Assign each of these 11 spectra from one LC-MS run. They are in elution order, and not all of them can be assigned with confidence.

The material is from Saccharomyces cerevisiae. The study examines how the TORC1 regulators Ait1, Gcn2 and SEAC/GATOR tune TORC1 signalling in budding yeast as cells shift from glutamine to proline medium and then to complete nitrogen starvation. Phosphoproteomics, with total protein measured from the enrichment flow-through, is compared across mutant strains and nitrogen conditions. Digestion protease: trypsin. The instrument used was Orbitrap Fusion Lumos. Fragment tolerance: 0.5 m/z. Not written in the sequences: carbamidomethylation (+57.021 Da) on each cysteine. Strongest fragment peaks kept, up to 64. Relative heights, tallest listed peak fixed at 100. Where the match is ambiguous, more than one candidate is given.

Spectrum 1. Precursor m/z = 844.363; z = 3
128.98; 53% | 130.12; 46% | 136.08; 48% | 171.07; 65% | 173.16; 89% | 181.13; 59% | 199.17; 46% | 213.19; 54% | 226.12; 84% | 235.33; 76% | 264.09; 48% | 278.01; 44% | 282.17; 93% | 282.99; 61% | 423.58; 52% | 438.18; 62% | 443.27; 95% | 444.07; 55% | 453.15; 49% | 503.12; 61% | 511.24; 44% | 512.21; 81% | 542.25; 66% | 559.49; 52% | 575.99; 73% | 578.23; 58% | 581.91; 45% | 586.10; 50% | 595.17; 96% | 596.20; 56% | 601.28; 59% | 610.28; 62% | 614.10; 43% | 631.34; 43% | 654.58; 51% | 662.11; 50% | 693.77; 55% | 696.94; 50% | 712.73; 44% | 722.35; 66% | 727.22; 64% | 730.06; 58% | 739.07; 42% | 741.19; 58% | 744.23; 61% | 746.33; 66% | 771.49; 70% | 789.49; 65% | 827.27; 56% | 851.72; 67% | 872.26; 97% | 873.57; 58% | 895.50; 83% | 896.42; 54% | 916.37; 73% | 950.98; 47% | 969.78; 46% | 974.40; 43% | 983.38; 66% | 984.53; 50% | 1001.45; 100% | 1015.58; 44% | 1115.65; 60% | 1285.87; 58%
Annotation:
m/z 443.27: y4+
m/z 631.34: y6+
m/z 746.33: y7+
m/z 789.49: b7+
m/z 916.37: y9-H3PO4+
m/z 1001.45: b9+
Ranked matches:
  ETNNSKDPDPTTTDS(+79.97)TDTSPQAK picked at isotope +1: very low
  ETNNSKDPDPTTTDST(+79.97)DTSPQAK picked at isotope +1: very low
  ETNNSKDPDPTTTDSTDTS(+79.97)PQAK picked at isotope +1: very low
  ETNNSKDPDPTTT(+79.97)DSTDTSPQAK picked at isotope +1: very low
The doubt is over which residue is modified.

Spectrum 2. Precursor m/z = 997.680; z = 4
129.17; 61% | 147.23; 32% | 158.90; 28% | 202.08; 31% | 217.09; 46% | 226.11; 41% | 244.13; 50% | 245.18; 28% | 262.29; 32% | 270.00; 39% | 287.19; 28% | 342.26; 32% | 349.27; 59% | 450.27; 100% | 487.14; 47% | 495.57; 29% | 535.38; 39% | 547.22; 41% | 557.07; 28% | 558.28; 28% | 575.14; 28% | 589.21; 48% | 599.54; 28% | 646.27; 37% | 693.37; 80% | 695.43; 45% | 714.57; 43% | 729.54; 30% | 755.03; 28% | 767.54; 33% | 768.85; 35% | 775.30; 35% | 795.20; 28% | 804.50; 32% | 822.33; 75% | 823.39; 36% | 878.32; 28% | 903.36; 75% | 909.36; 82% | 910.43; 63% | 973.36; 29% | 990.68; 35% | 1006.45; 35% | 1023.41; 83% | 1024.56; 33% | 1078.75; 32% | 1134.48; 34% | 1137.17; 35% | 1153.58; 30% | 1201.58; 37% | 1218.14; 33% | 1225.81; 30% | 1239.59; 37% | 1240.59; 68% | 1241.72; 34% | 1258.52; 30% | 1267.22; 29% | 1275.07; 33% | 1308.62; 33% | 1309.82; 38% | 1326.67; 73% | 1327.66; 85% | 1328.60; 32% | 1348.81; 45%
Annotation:
m/z 147.23: y1+
m/z 262.29: y2+
m/z 349.27: y3+
m/z 450.27: y4+
m/z 495.57: b9++
m/z 646.27: b6+
m/z 693.37: y6+
m/z 767.54: b14++
m/z 775.30: b7+
m/z 822.33: y7+
m/z 823.39: y7+ 13C
m/z 903.36: b8+
m/z 909.36: y8+
m/z 973.36: b9-NH3+
m/z 1023.41: y9+
m/z 1024.56: y9+ 13C
m/z 1153.58: b21++
m/z 1218.14: b22++
m/z 1239.59: y11+
m/z 1275.07: b23++
m/z 1326.67: y12+
Ranked matches:
  VSTKDDEQSNEDNATANN(+0.98)QKDENISSENSEENTSDK: very low
  VSTKDDEQSNEDNATAN(+0.98)NQKDENISSENSEENTSDK: very low
  VSTKDDEQSNEDNATANNQ(+0.98)KDENISSENSEENTSDK: very low
  VSTKDDEQSNEDN(+0.98)ATANNQKDENISSENSEENTSDK: very low
The doubt is over which residue is modified.

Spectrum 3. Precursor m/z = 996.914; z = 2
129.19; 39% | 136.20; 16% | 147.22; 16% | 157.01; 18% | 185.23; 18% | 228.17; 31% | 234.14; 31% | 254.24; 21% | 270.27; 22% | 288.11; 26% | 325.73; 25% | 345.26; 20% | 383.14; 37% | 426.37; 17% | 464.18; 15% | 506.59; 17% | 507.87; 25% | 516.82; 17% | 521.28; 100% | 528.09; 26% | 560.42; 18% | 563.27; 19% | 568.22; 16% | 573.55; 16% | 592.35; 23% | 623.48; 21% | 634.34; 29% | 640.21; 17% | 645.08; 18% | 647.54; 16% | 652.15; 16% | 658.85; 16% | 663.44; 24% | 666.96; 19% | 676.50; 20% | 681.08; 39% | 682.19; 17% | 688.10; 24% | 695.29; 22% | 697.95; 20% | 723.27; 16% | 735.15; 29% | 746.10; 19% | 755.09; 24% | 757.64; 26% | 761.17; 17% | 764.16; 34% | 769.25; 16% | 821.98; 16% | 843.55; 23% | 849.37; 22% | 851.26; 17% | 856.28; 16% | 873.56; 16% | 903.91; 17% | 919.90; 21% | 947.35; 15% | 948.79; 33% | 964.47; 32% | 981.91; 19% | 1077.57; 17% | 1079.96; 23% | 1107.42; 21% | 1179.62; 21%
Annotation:
m/z 129.19: y1-H2O+
m/z 147.22: y1+
m/z 157.01: b2-H3PO4+
m/z 228.17: b3-H3PO4+
m/z 234.14: y2+
m/z 464.18: y4+
m/z 521.28: y5+
m/z 634.34: y6+
m/z 849.37: y8+
m/z 964.47: y9+
m/z 1179.62: y11+
Ranked matches:
  S(+79.97)SAESSNATNN(+0.98)NTLGTESK: medium
  S(+79.97)SAESSNATNNN(+0.98)TLGTESK: very low
  S(+79.97)SAESSNATN(+0.98)NNTLGTESK: very low
  S(+79.97)SAESSN(+0.98)ATNNNTLGTESK: very low
From protein: Increased sodium tolerance protein 2 (IST2, P38250)

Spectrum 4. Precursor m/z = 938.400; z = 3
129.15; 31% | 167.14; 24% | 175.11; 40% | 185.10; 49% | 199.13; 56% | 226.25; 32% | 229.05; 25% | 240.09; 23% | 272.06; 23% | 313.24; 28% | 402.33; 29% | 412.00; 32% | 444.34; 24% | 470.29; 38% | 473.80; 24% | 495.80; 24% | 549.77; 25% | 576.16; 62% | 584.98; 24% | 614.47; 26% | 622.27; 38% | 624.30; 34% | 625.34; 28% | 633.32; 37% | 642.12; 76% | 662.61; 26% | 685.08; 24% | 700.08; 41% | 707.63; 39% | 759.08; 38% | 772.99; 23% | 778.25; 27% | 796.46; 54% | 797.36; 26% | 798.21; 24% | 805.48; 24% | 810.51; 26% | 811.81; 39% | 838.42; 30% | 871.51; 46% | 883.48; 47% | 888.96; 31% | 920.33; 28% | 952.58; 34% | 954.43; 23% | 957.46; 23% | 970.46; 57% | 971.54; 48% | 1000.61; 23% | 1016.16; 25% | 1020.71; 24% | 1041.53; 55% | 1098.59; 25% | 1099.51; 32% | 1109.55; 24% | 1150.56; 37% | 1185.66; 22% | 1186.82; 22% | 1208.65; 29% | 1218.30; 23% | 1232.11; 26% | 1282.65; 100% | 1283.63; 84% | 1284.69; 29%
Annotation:
m/z 167.14: b2-H2O+
m/z 175.11: y1+
m/z 185.10: b2+
m/z 470.29: y4+
m/z 549.77: y10++
m/z 633.32: y5+
m/z 772.99: y22+++
m/z 778.25: b8+
m/z 796.46: y6+
m/z 797.36: y6+ 13C
m/z 883.48: y7+
m/z 970.46: y8+
m/z 1041.53: y9+
m/z 1098.59: y10+
m/z 1109.55: y22-H3PO4++
m/z 1185.66: y11+
m/z 1282.65: y12+
m/z 1283.63: y12+ 13C
Ranked matches:
  LAPTNS(+79.97)GGS(+79.97)GGKLDDPSGASSYYASHR picked at isotope +1: medium
  LAPT(+79.97)NSGGS(+79.97)GGKLDDPSGASSYYASHR picked at isotope +1: very low
  LAPT(+79.97)NS(+79.97)GGSGGKLDDPSGASSYYASHR picked at isotope +1: very low
The doubt is over which residue is modified.
From protein: LAS seventeen-binding protein 3 (LSB3, P43603)

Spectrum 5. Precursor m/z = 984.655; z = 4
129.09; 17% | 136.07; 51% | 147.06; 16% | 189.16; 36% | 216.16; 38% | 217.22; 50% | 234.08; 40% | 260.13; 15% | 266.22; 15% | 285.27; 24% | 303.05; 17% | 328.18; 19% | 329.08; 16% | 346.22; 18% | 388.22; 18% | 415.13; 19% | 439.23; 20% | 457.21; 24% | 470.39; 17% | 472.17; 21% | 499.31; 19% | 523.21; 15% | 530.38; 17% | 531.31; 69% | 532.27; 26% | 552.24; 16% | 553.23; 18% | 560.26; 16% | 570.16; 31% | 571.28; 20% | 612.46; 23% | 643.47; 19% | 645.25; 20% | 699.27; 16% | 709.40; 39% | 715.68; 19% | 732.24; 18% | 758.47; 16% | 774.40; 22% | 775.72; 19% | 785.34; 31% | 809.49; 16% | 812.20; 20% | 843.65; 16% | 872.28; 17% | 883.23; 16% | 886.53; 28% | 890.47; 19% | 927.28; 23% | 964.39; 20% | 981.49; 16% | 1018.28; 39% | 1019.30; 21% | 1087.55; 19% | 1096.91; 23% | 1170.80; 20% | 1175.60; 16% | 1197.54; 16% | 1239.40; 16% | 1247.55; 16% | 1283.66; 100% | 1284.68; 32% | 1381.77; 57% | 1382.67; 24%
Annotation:
m/z 129.09: y1-H2O+
m/z 136.07: imm. Y
m/z 147.06: y1+
m/z 189.16: a2+
m/z 216.16: y2-H2O+
m/z 217.22: b2+
m/z 234.08: y2+
m/z 266.22: y5++
m/z 328.18: b3-H2O+
m/z 346.22: b3+
m/z 415.13: b4-H3PO4+
m/z 531.31: y5+
m/z 532.27: y5+ 13C
m/z 774.40: y7+
m/z 812.20: b7-H3PO4+
m/z 1018.28: y9+
m/z 1019.30: y9+ 13C
m/z 1197.54: y32+++
m/z 1239.40: a10+
m/z 1283.66: y34+++
Ranked matches:
  SEES(+79.97)YYAQNDVGQKGEEEQDGESGGYEDNEPSISK picked at isotope +1: low
  SEESYYAQNDVGQKGEEEQDGES(+79.97)GGYEDNEPSISK picked at isotope +1: very low
  SEESYY(+79.97)AQNDVGQKGEEEQDGESGGYEDNEPSISK picked at isotope +1: very low
  SEESYYAQNDVGQKGEEEQDGESGGY(+79.97)EDNEPSISK picked at isotope +1: very low
The doubt is over which residue is modified.

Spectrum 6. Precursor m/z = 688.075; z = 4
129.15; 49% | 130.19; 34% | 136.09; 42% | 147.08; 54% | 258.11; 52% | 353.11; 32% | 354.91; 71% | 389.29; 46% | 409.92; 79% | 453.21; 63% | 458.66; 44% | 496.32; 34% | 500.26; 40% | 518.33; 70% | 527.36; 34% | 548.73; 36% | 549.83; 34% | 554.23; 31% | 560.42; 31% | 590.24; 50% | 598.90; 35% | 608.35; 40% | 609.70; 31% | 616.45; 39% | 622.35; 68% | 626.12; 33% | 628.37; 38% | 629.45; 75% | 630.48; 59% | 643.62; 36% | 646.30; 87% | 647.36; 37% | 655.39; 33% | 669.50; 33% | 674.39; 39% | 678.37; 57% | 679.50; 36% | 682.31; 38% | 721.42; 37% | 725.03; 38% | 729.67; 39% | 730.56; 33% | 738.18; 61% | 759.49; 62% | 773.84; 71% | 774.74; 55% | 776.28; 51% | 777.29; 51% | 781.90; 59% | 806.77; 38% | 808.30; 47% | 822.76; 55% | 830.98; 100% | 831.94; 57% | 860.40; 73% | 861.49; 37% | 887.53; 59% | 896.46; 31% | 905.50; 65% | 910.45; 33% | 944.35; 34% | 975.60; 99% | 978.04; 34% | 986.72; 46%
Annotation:
m/z 147.08: y1+
m/z 389.29: y3+
m/z 453.21: b3+
m/z 518.33: y4+
m/z 646.30: y5+
m/z 647.36: y5+ 13C
m/z 674.39: b11++
m/z 678.37: b5+
m/z 725.03: b13-H3PO4++
m/z 759.49: y6+
m/z 773.84: b13++
m/z 830.98: b14++
m/z 860.40: y7+
m/z 861.49: y7+ 13C
m/z 887.53: b15++
m/z 975.60: y8+
Ranked matches:
  DRT(+79.97)PQESQTHSQANLDTLQELEK picked at isotope +1: fairly high
Calculated monoisotopic mass: 2747.2399 Da
From protein: 1-phosphatidylinositol 3-phosphate 5-kinase FAB1 (FAB1, P34756)

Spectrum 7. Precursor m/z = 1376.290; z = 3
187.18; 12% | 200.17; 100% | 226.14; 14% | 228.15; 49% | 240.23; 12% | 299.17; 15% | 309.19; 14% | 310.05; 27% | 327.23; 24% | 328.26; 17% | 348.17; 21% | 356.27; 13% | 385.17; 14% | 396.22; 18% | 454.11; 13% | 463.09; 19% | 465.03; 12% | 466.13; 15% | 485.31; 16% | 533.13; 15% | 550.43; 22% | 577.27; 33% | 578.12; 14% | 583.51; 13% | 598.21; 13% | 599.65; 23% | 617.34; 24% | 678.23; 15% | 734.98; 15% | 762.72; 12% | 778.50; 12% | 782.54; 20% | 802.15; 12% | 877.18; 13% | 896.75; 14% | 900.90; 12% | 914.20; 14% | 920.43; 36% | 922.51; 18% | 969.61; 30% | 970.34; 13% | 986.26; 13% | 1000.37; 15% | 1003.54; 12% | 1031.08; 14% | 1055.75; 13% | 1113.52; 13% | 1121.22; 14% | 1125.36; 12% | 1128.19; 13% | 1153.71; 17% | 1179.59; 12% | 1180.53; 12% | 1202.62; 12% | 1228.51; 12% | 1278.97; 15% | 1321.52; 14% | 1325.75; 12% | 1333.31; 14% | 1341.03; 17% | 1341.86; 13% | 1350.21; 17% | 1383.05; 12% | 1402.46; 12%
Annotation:
m/z 200.17: a2+
m/z 228.15: b2+
m/z 309.19: b3-H2O+
m/z 327.23: b3+
m/z 348.17: y3+
m/z 396.22: b4-H2O+
m/z 463.09: y4+
m/z 577.27: y5+
m/z 578.12: y5+ 13C
m/z 920.43: y8+
Ranked matches:
  NLVSSNEDQQLTPQVLVSQERDESS(+79.97)LNDNNDNDNSK picked at isotope +1: low
  NLVSSNEDQQLTPQVLVSQERDES(+79.97)SLNDNNDNDNSK picked at isotope +1: very low
  NLVSSNEDQQLTPQVLVS(+79.97)QERDESSLNDNNDNDNSK picked at isotope +1: very low
The doubt is over which residue is modified.
From protein: Rho-type GTPase-activating protein 2 (RGA2, Q06407)

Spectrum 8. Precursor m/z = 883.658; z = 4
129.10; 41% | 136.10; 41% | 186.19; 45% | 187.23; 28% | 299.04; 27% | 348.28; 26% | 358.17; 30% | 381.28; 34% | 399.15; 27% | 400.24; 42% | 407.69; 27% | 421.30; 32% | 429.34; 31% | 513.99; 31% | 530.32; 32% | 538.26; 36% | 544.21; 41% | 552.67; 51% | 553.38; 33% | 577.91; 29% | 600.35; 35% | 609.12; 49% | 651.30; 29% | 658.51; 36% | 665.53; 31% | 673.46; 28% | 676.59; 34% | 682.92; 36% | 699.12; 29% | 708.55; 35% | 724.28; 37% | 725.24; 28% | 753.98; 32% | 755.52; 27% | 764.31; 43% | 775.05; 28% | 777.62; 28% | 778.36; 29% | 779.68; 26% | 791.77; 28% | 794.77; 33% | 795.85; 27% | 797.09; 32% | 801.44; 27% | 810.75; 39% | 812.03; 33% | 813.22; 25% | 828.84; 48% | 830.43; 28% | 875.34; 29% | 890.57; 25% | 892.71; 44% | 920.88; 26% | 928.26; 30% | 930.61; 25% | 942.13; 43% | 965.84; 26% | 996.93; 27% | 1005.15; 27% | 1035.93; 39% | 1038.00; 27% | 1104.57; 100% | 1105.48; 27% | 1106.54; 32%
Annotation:
m/z 129.10: y1-H2O+
m/z 399.15: b4+
m/z 421.30: y3+
m/z 875.34: y7-NH3+
m/z 892.71: y7+ or y22+++
m/z 1104.57: y9+
m/z 1105.48: y9+ 13C
Ranked matches:
  SDVPPVSSSTNIS(+79.97)PANET(+79.97)QLEIPDTQELHHK picked at isotope +1: very low
  SDVPPVSS(+79.97)STNIS(+79.97)PANETQLEIPDTQELHHK picked at isotope +1: very low
  SDVPPVSSS(+79.97)TNIS(+79.97)PANETQLEIPDTQELHHK picked at isotope +1: very low
  SDVPPVS(+79.97)SSTNIS(+79.97)PANETQLEIPDTQELHHK picked at isotope +1: very low
The doubt is over which residue is modified.

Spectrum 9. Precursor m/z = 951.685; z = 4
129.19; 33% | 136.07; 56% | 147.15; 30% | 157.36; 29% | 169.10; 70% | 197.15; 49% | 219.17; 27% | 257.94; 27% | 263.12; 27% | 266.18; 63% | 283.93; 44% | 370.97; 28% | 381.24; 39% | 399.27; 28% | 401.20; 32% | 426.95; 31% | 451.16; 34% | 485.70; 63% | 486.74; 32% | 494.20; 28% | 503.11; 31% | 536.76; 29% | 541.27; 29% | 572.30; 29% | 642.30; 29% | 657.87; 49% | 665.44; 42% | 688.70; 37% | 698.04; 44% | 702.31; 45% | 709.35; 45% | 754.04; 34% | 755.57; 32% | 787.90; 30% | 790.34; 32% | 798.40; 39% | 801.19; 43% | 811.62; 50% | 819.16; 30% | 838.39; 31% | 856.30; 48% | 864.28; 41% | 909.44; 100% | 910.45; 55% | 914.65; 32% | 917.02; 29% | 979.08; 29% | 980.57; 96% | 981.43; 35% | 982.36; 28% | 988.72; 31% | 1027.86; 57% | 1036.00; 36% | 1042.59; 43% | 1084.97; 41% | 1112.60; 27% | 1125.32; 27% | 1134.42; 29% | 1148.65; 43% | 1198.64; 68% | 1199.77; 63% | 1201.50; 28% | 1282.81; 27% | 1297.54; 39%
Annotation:
m/z 136.07: imm. Y
m/z 451.16: y3+
m/z 698.04: y12++
m/z 709.35: y5+
m/z 787.90: y20-H2O+++
m/z 838.39: y6+
m/z 909.44: y7+ or b8+
m/z 914.65: b17-H3PO4++
m/z 979.08: b18-H3PO4++
m/z 980.57: y8+
m/z 981.43: y8+ 13C
m/z 1027.86: b18++
m/z 1148.65: b20++
m/z 1198.64: y10+
m/z 1199.77: y10+ 13C
m/z 1297.54: y11+
Ranked matches:
  KNEIGADT(+79.97)EAEEGEEDKEIQIPVSMAAEEEYLR picked at isotope +1: medium
  KN(+0.98)EIGADT(+79.97)EAEEGEEDKEIQIPVSMAAEEEYLR: very low
The extra dalton could be deamidation or an isotope peak.
From protein: DNA polymerase alpha-binding protein (CTF4, Q01454)

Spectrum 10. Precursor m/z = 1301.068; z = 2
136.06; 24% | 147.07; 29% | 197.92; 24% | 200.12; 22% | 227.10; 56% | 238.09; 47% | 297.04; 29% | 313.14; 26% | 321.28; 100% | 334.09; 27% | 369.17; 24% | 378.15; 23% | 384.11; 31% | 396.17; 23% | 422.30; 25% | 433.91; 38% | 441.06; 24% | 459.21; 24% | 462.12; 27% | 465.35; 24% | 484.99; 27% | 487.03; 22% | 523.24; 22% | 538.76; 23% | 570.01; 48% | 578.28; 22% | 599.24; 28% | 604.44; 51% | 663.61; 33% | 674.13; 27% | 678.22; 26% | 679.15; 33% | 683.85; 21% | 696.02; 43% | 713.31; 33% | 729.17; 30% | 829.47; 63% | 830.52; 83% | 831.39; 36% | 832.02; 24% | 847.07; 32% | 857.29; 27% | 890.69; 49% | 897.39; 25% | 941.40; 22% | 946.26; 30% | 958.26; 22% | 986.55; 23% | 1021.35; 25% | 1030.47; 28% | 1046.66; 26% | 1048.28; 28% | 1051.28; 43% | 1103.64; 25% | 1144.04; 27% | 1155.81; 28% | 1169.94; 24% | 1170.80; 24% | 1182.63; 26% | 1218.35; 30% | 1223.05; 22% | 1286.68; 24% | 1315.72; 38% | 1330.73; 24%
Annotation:
m/z 136.06: imm. Y
m/z 147.07: y1+
m/z 321.28: y3+
m/z 604.44: y6+
m/z 729.17: a7+
m/z 829.47: y9+
m/z 941.40: b9-NH3+
m/z 958.26: b9+
m/z 1051.28: y21++
Ranked matches:
  DYYGNSGSNDTLSEST(+79.97)PGALGLSSK picked at isotope +1: very low
  DYYGNSGSNDTLSES(+79.97)TPGALGLSSK picked at isotope +1: very low
  DYYGNSGSNDTLS(+79.97)ESTPGALGLSSK picked at isotope +1: very low
The doubt is over which residue is modified.

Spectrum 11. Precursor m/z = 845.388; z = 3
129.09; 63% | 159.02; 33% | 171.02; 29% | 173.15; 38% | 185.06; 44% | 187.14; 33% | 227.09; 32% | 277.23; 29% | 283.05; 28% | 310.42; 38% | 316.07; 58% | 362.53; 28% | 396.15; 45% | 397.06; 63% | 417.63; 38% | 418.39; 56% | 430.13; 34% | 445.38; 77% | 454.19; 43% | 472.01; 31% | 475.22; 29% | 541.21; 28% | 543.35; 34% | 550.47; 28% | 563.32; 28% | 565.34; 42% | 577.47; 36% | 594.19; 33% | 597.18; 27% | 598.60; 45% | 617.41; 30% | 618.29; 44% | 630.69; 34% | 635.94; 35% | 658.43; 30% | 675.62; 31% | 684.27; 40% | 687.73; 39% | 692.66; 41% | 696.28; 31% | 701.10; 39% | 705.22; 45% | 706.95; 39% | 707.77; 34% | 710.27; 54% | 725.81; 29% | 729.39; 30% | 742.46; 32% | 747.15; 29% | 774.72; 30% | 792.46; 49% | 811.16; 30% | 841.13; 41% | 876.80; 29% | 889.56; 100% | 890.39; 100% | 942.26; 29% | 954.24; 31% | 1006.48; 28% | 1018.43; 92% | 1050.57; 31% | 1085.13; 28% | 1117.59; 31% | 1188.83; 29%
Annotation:
m/z 129.09: y1-H2O+
m/z 185.06: b2-H3PO4+
m/z 283.05: b2+
m/z 396.15: b3+
m/z 418.39: y4+
m/z 541.21: b4-H2O+
m/z 550.47: y11-H2O++
m/z 618.29: y6+
m/z 705.22: y7+
m/z 792.46: y8+
m/z 889.56: y9+
m/z 890.39: b8-H3PO4+
m/z 1018.43: y10+
m/z 1117.59: y11+
Ranked matches:
  S(+79.97)DLYEADNLSDLVEPSSAESLAK picked at isotope +1: medium
  SDLYEADNLS(+79.97)DLVEPSSAESLAK picked at isotope +1: very low
The doubt is over which residue is modified.
From protein: GTP-binding protein RHO4 (RHO4, Q00246)